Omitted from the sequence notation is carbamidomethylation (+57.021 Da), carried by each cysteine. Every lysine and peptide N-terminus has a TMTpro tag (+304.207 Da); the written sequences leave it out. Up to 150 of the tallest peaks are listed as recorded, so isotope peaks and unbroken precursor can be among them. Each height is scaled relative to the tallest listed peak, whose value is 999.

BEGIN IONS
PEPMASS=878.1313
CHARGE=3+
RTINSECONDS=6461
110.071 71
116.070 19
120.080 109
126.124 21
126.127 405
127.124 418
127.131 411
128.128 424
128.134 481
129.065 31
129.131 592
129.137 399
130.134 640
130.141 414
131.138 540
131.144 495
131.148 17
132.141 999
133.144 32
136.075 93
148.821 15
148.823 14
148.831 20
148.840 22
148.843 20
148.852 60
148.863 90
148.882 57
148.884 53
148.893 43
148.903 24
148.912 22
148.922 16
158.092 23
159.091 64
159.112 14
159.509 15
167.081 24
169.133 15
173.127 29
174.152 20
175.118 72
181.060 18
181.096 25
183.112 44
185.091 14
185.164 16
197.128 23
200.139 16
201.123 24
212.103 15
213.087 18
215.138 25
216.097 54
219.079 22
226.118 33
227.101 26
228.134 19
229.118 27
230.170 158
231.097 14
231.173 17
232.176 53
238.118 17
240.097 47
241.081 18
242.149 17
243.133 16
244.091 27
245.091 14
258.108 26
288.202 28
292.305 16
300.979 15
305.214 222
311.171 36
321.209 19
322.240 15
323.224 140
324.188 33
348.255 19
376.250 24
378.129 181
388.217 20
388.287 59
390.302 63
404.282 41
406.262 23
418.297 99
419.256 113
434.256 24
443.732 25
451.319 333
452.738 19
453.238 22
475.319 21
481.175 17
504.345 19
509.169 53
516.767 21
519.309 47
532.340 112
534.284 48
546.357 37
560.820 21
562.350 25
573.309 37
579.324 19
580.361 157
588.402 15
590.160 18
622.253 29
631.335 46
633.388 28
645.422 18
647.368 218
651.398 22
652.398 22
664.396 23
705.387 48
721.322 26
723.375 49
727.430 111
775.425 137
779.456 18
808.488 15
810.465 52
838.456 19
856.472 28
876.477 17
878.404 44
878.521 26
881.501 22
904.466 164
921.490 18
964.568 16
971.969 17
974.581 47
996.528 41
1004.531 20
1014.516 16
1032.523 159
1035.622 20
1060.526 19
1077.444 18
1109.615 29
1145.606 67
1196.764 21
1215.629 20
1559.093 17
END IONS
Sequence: NLDQEQLSQVLDAM[+15.9949]FEK 99%
Calculated monoisotopic mass: 2631.3711 Da
Matched intensity: 70%
Protein match: cAMP-dependent protein kinase type II-alpha regulatory subunit (Prkar2a, P12367)
Taxon: Mus musculus
Assignments:
mz,ion
132.141,tag reporter
130.134,tag reporter
129.131,tag reporter
131.138,tag reporter
131.144,tag reporter
128.134,tag reporter
128.128,tag reporter
127.124,tag reporter
130.141,tag reporter
127.131,tag reporter
126.127,tag reporter
129.137,tag reporter
451.319,y1
305.214,intact tag
647.368,b3
904.466,b5
1032.523,b6
580.361,y2
775.425,b4
419.256,b1
532.340,b2
727.430,y3
120.080,Imm-F
1145.606,b7
810.465,y4-64
996.528,y6-64
133.144,tag reporter
1109.615,y7-64
562.350,y2-18
881.501,y5-64
126.124,tag reporter
1004.531,a6
1060.526,y6
504.345,a2
876.477,a5
481.175,internal-DAM[+15.9949]F
131.148,tag reporter
1014.516,b6-18

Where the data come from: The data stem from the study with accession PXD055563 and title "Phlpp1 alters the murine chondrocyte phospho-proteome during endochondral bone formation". The material is from Mus musculus. Conditions of this sample: material: chondrocytes; extract: total protein (unenriched); fraction: 12. Protein cleavage by trypsin. Analysis was carried out on Orbitrap Fusion Lumos.